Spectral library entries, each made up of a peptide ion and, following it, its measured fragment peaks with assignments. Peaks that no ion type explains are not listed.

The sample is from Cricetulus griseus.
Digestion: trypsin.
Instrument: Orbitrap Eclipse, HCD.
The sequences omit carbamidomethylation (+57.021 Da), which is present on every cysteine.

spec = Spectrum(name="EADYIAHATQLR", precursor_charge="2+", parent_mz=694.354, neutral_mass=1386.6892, peaks=[(136.076,27,"imm(Y)"),(173.092,7,"a2"),(175.119,23,"y1"),(230.114,24,"internal-TQ"),(298.104,14,"b3-H2O"),(301.152,7,"internal-ATQ"),(316.115,24,"b3"),(363.207,12,"y6^2"),(398.726,13,"y7^2"),(451.183,15,"a4"),(455.268,11,"y8^2"),(461.167,9,"b4-H2O"),(479.178,21,"b4"),(517.311,15,"y4"),(536.800,18,"y9^2"),(564.267,7,"a5"),(588.348,38,"y5"),(592.262,8,"b5"),(594.313,11,"y10^2"),(629.831,7,"y11^2"),(663.300,8,"b6"),(685.348,48,"parent-H2O^2"),(725.407,63,"y6"),(796.444,100,"y7"),(800.352,11,"b7"),(909.529,25,"y8"),(1187.615,11,"y10")])
How sure: high, 99%

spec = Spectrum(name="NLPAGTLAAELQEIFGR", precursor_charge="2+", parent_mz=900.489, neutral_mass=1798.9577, peaks=[(169.097,21,"internal-PA"),(175.119,11,"y1"),(200.140,39,"a2"),(226.119,12,"internal-PAG"),(228.135,15,"b2"),(232.141,8,"y2"),(243.134,5,"internal-EL"),(325.188,8,"b3"),(327.167,15,"internal-PAGT"),(379.210,15,"y3"),(440.252,9,"internal-PAGTL"),(492.294,8,"y4"),(511.288,10,"internal-PAGTLA"),(621.337,9,"y5"),(649.367,5,"b7-H2O"),(749.396,14,"y6"),(777.919,18,"y15-H2O^2"),(778.419,19,"y15-H2O^2+i"),(786.924,76,"y15^2"),(787.426,100,"y15^2+i"),(862.479,18,"y7"),(991.523,22,"y8"),(1062.559,42,"y9"),(1133.597,54,"y10"),(1246.680,21,"y11"),(1347.729,9,"y12"),(1404.749,19,"y13"),(1475.786,10,"y14"),(1572.839,32,"y15")])
How sure: high, 99%

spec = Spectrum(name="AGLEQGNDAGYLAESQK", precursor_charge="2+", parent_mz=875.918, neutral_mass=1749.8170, peaks=[(143.118,4,"internal-GL-CO"),(147.113,7,"y1"),(171.113,4,"internal-GL"),(216.098,4,"internal-SQ"),(240.099,12,"internal-EQ-H2O"),(242.151,30,"b3"),(243.135,13,"internal-LE"),(257.162,4,"y2-H2O"),(258.109,12,"internal-EQ"),(258.145,6,"y2-NH3"),(275.172,7,"y2"),(300.156,7,"internal-GLE"),(343.199,12,"a4"),(353.183,7,"b4-H2O"),(362.205,42,"y3"),(371.194,30,"b4"),(415.159,5,"internal-QGND"),(428.215,4,"internal-GLEQ"),(473.237,7,"y4-H2O"),(481.242,4,"b5-H2O"),(482.226,4,"b5-NH3"),(491.247,32,"y4"),(499.253,11,"b5"),(556.275,4,"b6"),(562.285,55,"y5"),(675.369,42,"y6"),(681.820,13,"y13-H2O^2"),(690.825,6,"y13^2"),(768.319,6,"b8-NH3"),(785.345,7,"b8"),(838.433,17,"y7"),(839.357,4,"b9-NH3"),(856.379,4,"b9"),(866.913,7,"parent-H2O^2"),(895.455,64,"y8"),(966.492,46,"y9"),(1076.467,4,"b11"),(1081.519,34,"y10"),(1195.562,25,"y11"),(1234.570,5,"y12-H2O"),(1235.559,8,"y12-NH3"),(1252.583,100,"y12"),(1362.631,7,"y13-H2O"),(1363.616,34,"y13-NH3"),(1380.642,26,"y13"),(1491.674,4,"y14-H2O"),(1509.684,9,"y14")])
How sure: high, 99%